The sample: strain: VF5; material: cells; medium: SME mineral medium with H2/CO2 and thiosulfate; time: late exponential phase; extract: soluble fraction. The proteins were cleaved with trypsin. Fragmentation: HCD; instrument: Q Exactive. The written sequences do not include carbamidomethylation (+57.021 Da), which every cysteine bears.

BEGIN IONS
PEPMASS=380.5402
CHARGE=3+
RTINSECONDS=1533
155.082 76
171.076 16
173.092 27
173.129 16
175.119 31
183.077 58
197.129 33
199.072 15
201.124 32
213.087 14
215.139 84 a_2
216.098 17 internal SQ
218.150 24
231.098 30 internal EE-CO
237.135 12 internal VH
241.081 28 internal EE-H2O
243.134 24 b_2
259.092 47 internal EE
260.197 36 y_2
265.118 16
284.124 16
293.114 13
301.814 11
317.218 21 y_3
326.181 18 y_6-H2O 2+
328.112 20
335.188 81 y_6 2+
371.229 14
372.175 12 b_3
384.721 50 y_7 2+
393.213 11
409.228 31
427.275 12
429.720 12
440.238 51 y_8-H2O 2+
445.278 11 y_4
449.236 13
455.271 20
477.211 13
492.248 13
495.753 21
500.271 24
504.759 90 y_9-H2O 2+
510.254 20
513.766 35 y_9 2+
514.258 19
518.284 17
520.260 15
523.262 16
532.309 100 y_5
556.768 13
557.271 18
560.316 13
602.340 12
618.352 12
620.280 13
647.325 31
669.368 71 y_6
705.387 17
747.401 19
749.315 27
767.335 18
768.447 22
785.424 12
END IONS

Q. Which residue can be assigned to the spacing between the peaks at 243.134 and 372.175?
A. That is a gap of 129.041, so it matches glutamate (E) (residue mass 129.043).

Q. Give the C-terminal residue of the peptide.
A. Lysine (K).

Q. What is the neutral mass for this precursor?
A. Neutral mass: 1138.599 Da; formula: (m/z − 1.00728) × 3.

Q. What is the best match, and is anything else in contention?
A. LEEVHSQGLK
Assignment confidence: very high, 99%

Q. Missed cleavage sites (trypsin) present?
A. No site was missed.

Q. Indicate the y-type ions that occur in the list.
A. y2, y3, y4, y5, y6, y7 and y9.

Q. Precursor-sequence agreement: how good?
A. The theoretical value, m/z 380.5400, yields a relative error of +0.5 ppm.